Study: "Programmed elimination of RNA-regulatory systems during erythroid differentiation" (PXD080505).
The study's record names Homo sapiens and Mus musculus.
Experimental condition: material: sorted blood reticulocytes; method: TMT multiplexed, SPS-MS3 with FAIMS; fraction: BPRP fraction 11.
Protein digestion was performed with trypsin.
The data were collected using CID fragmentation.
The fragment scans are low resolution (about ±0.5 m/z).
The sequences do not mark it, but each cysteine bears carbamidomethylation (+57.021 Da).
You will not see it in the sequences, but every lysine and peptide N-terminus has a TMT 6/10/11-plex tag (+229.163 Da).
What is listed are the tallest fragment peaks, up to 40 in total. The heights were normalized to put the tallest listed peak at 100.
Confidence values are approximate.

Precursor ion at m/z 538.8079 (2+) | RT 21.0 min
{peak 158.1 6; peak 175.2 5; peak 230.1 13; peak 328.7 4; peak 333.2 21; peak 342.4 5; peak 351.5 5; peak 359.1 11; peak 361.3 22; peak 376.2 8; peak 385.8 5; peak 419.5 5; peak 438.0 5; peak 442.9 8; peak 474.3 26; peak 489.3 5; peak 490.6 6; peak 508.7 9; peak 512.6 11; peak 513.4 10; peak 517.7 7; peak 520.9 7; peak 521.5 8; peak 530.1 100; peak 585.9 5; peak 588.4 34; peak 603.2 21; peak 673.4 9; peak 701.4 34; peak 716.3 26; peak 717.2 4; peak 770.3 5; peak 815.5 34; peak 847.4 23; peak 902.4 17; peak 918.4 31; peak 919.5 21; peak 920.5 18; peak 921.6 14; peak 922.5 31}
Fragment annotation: 158.1 -> y1-17, 175.2 -> y1, 333.2 -> a1, 359.1 -> y3-17 or y7^2, 361.3 -> b1, 376.2 -> y3, 489.3 -> y4, 530.1 -> precursor-18^2, 588.4 -> b4, 673.4 -> a5, 701.4 -> b5, 716.3 -> y7, 717.2 -> y7 isotope, 815.5 -> b6, 902.4 -> b7
Likeliest peptide: MGGLLNSR
ID confidence: 60%
Other candidates: none in contention
Measured neutral mass: 1075.601 Da